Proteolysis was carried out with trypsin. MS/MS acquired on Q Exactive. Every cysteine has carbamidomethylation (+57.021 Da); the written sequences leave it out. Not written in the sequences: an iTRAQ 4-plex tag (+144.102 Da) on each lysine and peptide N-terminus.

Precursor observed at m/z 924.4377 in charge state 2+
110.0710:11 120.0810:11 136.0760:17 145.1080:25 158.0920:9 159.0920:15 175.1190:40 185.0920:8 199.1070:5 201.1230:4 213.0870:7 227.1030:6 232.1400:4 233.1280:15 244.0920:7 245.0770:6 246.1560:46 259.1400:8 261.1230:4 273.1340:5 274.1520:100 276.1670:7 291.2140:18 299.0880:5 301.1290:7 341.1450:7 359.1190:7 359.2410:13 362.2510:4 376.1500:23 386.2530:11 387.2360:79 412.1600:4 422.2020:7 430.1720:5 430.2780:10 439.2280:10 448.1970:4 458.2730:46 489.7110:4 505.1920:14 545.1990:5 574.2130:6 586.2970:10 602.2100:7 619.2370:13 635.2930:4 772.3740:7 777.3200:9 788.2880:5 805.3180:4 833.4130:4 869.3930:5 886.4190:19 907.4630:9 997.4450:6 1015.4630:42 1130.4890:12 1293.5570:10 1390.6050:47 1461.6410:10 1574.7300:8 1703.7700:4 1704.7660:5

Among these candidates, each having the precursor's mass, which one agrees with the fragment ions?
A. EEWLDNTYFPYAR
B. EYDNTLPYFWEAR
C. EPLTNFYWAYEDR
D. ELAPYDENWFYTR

(D)

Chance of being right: 0.99
Identified fragments:
120.0810 Imm-F
136.0760 Imm-Y
145.1080 cleaved tag
158.0920 y1-NH3
159.0920 Imm-W
175.1190 y1
233.1280 int PY-CO
244.0920 int EN
245.0770 int DE
246.1560 a1
259.1400 y2-NH3
261.1230 int PY
273.1340 int NW-CO
274.1520 b1
276.1670 y2
301.1290 int NW
359.1190 int DEN
359.2410 a2
376.1500 int PYD
387.2360 b2
412.1600 int ENW-H2O
422.2020 y3-NH3
430.1720 int ENW
430.2780 a3
439.2280 y3
448.1970 int NWF
458.2730 b3
505.1920 int PYDE
545.1990 int DENW
586.2970 y4
619.2370 int PYDEN
772.3740 y5
805.3180 int PYDENW
833.4130 b6
869.3930 y6-NH3
886.4190 y6
997.4450 y7-H2O
1015.4630 y7
1130.4890 y8
1293.5570 y9
1390.6050 y10
1461.6410 y11
1574.7300 y12